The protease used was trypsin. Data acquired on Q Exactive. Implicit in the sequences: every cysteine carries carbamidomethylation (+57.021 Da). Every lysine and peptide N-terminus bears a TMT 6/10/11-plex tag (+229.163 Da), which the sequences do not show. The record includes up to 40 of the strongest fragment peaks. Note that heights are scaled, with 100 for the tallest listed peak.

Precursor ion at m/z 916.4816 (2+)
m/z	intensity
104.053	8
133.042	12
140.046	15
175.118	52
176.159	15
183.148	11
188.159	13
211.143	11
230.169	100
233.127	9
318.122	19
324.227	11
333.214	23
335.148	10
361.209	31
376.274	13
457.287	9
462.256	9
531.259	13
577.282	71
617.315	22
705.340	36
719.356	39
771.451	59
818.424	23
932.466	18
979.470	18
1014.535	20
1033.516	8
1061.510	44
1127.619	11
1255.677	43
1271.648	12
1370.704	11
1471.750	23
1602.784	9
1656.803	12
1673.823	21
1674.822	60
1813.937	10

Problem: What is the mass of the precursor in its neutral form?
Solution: Take the m/z, subtract 1.00728, multiply what remains by 2, and you get 1830.949 Da.

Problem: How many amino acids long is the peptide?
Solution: The peptide is 13 residues long.

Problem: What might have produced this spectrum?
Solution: MTDQINEPILLCR
Conf.: 99%
Competing matches: none in contention

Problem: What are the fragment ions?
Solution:
| m/z | ion |
|---|---|
| 104.053 | M immonium |
| 133.042 | C(cam) immonium |
| 175.118 | y(1) |
| 183.148 | PI-28 internal |
| 211.143 | PI internal |
| 230.169 | whole tag |
| 318.122 | y(2)-17 |
| 324.227 | PIL internal |
| 333.214 | a(1) |
| 335.148 | y(2) |
| 361.209 | b(1) |
| 462.256 | b(2) |
| 577.282 | b(3) |
| 705.340 | b(4) |
| 771.451 | y(6) |
| 818.424 | b(5) |
| 932.466 | b(6) |
| 1014.535 | y(8) |
| 1033.516 | a(7) |
| 1061.510 | b(7) |
| 1127.619 | y(9) |
| 1255.677 | y(10) |
| 1271.648 | b(9) |
| 1370.704 | y(11) |
| 1471.750 | y(12) |